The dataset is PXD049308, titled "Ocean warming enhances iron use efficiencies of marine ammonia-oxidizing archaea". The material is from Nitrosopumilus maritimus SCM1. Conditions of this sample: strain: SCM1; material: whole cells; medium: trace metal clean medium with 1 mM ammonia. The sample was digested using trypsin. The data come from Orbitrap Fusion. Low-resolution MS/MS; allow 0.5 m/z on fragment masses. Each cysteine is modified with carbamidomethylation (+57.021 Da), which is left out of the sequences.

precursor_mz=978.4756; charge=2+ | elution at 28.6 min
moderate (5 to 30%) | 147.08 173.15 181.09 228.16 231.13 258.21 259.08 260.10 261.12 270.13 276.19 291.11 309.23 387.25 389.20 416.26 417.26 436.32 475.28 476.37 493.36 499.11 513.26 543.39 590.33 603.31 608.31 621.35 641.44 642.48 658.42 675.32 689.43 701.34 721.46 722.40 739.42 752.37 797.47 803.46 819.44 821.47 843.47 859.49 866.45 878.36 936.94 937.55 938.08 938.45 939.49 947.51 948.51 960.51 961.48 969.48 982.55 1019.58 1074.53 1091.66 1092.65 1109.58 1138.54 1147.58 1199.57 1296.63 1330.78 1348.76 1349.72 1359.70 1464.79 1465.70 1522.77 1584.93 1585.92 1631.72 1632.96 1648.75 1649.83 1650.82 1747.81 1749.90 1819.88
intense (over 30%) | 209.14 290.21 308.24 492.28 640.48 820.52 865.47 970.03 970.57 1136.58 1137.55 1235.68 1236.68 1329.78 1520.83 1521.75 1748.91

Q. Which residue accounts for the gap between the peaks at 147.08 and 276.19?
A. The match is glutamate (E): gap 129.11, residue mass 129.04.

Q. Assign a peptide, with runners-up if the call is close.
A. HAVQGDIVGVDLMESEEK (99%)

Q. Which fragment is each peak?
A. 147.08 is y1 | 181.09 is a2 | 209.14 is b2 | 258.21 is y2-18 | 276.19 is y2 | 290.21 is b3-18 | 308.24 is b3 | 387.25 is y3-18 | 436.32 is b4 | 475.28 is b5-18 or y4-17 | 476.37 is b5-17 | 492.28 is y4 | 493.36 is b5 | 590.33 is b6-18 | 603.31 is y5-18 | 608.31 is b6 | 621.35 is y5 | 721.46 is b7 | 722.40 is b7 iso1 | 752.37 is y6 | 803.46 is b8-17 | 820.52 is b8 | 821.47 is b8 iso1 | 859.49 is b9-18 | 865.47 is y7 | 866.45 is y7 iso1 | 969.48 is p-18^2 | 1074.53 is b11-17 | 1091.66 is b11 | 1092.65 is b11 iso1 | 1136.58 is y10 | 1137.55 is y10 iso1 | 1235.68 is y11 | 1236.68 is y11 iso1 | 1348.76 is y12 | 1349.72 is y12 iso1 | 1464.79 is b14 | 1465.70 is b14 iso1 | 1520.83 is y14 | 1521.75 is y14 iso1 | 1648.75 is y15 | 1747.81 is y16

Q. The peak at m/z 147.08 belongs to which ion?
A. m/z: 147.08 | Ion: y1 | Description: the last residue (K), charge 1+

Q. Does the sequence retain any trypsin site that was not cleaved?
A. No.

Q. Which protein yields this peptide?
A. Lysine biosynthesis enzyme LysX (Nmar_1295, A9A1L2), residues 226 to 243.

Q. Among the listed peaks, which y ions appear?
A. y1, y2, y4, y5, y6, y7, y10, y11, y12, y14, y15 and y16.